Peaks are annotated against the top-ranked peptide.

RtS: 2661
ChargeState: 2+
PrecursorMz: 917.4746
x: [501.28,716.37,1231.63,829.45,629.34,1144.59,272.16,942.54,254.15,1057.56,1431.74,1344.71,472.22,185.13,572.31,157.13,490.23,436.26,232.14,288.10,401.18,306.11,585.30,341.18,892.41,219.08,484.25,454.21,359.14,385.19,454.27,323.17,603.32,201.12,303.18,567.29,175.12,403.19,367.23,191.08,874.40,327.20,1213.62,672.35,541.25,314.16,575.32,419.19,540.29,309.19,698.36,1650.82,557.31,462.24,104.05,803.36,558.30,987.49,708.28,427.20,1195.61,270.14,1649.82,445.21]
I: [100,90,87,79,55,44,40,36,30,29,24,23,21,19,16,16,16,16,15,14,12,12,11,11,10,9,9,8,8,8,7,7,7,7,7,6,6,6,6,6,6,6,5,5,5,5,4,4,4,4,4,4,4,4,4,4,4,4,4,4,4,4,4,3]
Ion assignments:
* 175.12 = y1+ +R
* 232.14 = y2+ +G
* 303.18 = y3+ +A
* 501.28 = y5+ +PT
* 572.31 = y6+ +A
* 629.34 = y7+ +G
* 716.37 = y8+ +S
* 829.45 = y9+ +L
* 942.54 = y10+ +I
* 1057.56 = y11+ +D
* 1144.59 = y12+ +S
* 1231.63 = y13+ +S
* 1344.71 = y14+ +L
* 1431.74 = y15+ +S
* 1649.82 = y17+ +SM
* 185.13 = b2+ +AL
* 272.16 = b3+ +S
* 490.23 = b5+ +MS
* 603.32 = b6+ +L
* 892.41 = b9+ +SSD
* 484.25 = y5-NH3+
* 698.36 = y8-H2O+
* 1213.62 = y13-H2O+
* 254.15 = b3-H2O+
* 385.19 = b4-H2O+
* 472.22 = b5-H2O+
* 585.30 = b6-H2O+
* 874.40 = b9-H2O+
* 987.49 = b10-H2O+
* 157.13 = a2+
* 462.24 = a5+
* 575.32 = a6+
* 191.08 = internal-SM-CO
* 201.12 = internal-LS
* 219.08 = internal-SM
* 270.14 = internal-APT
* 288.10 = internal-SMS-H2O
* 306.11 = internal-SMS
* 341.18 = internal-APTA
* 403.19 = internal-LSSD
* 104.05 = immonium M
* 1650.82 = y17+ M+1
Top candidate: ALSMSLSSDILSGAPTAGR
Match probability: 0.99
Modified residues: none
Chemical formula: C76H132N22O28S
Calculated mass: 1832.9302 Da
Error: +2.4 ppm
Share of listed intensity explained: 87%
Bond coverage: 16 of 18
Neutral mass: 1832.935 Da
Order not shown by the fragments: A1-L2, P15-T16

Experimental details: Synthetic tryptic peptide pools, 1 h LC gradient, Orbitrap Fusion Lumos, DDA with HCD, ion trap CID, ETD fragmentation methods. Experimental condition: run type: standard; material: synthetic tryptic peptide pool. Dissociation method: HCD. The sample consists of synthetic peptides.